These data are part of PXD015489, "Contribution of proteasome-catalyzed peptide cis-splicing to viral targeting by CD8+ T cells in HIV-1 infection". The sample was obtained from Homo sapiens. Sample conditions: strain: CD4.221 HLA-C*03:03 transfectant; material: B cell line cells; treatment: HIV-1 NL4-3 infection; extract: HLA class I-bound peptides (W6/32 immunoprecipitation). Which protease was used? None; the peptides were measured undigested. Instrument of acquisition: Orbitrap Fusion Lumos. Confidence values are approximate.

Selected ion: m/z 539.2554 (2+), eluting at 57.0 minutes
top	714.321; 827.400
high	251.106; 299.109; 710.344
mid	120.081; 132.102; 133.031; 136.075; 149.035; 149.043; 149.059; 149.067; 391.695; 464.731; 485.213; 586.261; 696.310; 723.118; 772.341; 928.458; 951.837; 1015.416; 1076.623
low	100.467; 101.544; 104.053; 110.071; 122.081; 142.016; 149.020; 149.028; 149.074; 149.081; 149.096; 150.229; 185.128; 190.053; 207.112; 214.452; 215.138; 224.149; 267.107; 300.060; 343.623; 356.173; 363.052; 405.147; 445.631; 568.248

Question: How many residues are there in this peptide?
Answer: 9 residues.

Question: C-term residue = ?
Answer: Methionine (M)

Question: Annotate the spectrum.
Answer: 251.11 -> y2+ +TM, 356.17 -> b3+ +FAH, 485.21 -> b4+ +E, 586.26 -> b5+ +T, 714.32 -> b6+ +Q, 827.40 -> b7+ +I, 928.46 -> b8+ +T, 464.73 -> b8++, 568.25 -> b5-H2O+, 696.31 -> b6-H2O+, 215.14 -> internal IT, 267.11 -> internal HE, 104.05 -> immonium M, 110.07 -> immonium H, 120.08 -> immonium F

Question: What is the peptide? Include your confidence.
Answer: FAHETQITM (firm)